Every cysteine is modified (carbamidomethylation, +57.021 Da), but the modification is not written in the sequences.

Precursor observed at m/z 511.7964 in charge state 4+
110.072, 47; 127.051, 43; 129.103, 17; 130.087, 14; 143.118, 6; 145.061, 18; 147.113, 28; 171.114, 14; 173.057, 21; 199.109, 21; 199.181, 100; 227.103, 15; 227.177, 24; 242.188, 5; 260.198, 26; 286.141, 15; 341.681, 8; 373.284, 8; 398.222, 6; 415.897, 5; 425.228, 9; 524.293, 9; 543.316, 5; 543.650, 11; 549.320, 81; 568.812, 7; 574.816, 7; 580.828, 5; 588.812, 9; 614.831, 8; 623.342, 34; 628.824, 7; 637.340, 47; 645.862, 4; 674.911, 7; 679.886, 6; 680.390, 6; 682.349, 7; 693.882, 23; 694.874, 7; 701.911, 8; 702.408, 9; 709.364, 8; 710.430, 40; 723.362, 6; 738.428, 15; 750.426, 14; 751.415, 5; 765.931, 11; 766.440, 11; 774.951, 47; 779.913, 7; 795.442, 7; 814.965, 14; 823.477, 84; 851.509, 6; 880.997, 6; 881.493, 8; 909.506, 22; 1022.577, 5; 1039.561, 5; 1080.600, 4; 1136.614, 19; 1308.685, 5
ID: ILGDPEALRDLLNNHILK (99%)
Chemical formula: C91H154N26O27
Monoisotopic mass: 2043.1477 Da
Precursor mass error: +4.3 ppm
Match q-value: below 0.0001
Protein match: Transforming growth factor-beta-induced protein ig-h3 (TGFBI, Q15582)
Protein positions: 296-313
Protein's organism: Homo sapiens
Neutral mass: 2043.156 Da
Residues whose order the peaks leave open: L8-L11, N13-H15
Peaks accounted for: a2 at 199.181, y14++ at 823.477, y14+++ at 549.320, imm(H) at 110.072, y13++ at 774.951, y12++ at 710.430, y1 at 147.113, y2 at 260.198, b2 at 227.177, y16++ at 909.506, internal-GD at 173.057, internal-PE-CO at 199.109, internal-GD-CO at 145.061, y1-H2O at 129.103, internal-PE at 227.103, internal-LGD at 286.141, y6 at 738.428, y1-NH3 at 130.087, y14-NH3++ at 814.965, internal-LG at 171.114, y13-NH3++ at 766.440, y12-NH3++ isotope at 702.408, y12-NH3++ at 701.911, y3 at 373.284, y15++ isotope at 881.493, y11++ at 674.911, y15++ at 880.997, internal-LG-CO at 143.118, y7 at 851.509, y2-H2O at 242.188

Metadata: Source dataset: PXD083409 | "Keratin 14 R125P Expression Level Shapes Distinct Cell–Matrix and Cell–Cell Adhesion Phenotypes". The sample under study is from Homo sapiens. Experimental condition: material: integrin adhesion complexes from keratinocytes; time: 72 h culture; extract: DTBP-crosslinked integrin adhesion complex isolation, in-gel trypsin digestion. Proteins were digested with trypsin. Tandem mass spectra were obtained on Q Exactive HF.